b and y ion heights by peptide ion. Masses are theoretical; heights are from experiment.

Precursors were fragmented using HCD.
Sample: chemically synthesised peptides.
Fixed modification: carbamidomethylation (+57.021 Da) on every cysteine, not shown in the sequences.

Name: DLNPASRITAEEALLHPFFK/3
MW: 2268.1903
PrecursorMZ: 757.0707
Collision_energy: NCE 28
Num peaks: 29
147.113 17 y1
229.118 38 b2
294.181 7 y2
338.184 2 y5^2
343.161 18 b3
394.726 3 y6^2
441.250 3 y3
451.268 5 y7^2
484.762 2 b9^2
486.787 5 y8^2
538.302 36 y4
551.308 3 y9^2
584.801 4 b11^2
649.323 12 b12^2
651.348 2 y11^2
675.361 26 y5
684.841 14 b13^2
741.383 4 b14^2
758.414 100 y13^2
788.445 17 y6
866.455 5 b16^2
867.468 7 b8
879.981 4 y15^2
901.529 10 y7
915.499 7 y16^2
964.025 53 y17^2
972.567 9 y8
1021.047 13 y18^2
1101.609 3 y9

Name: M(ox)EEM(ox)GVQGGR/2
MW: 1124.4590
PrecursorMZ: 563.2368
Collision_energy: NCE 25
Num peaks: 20
175.119 8 y1
232.140 12 y2
277.085 85 b2
289.162 98 y3
360.677 6 y7^2
406.128 46 b3
417.220 100 y4
425.198 17 y8^2
489.719 3 y9^2
516.289 15 y5
553.163 25 b4
573.310 85 y6
610.185 8 b5
709.253 31 b6
720.346 85 y7
837.312 26 b7
849.388 98 y8
894.333 5 b8
951.355 2 b9
978.431 18 y9

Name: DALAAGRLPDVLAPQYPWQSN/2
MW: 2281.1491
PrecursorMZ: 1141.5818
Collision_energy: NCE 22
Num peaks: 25
300.155 2 b3
348.151 5 y3
371.193 2 b4
442.230 2 b5
631.283 61 y5
655.352 5 b7
768.436 16 b8
794.347 14 y6
826.444 3 b16^2
920.971 4 y16^2
956.489 5 y17^2
968.010 1 b18^2
980.516 4 b10
992.008 4 y18^2
1019.458 100 y8
1032.039 8 b19^2
1048.550 1 y19^2
1075.555 8 b20^2
1079.584 12 b11
1090.495 23 y9
1192.668 26 b12
1203.579 5 y10
1263.706 77 b13
1488.817 2 b15
1651.880 1 b16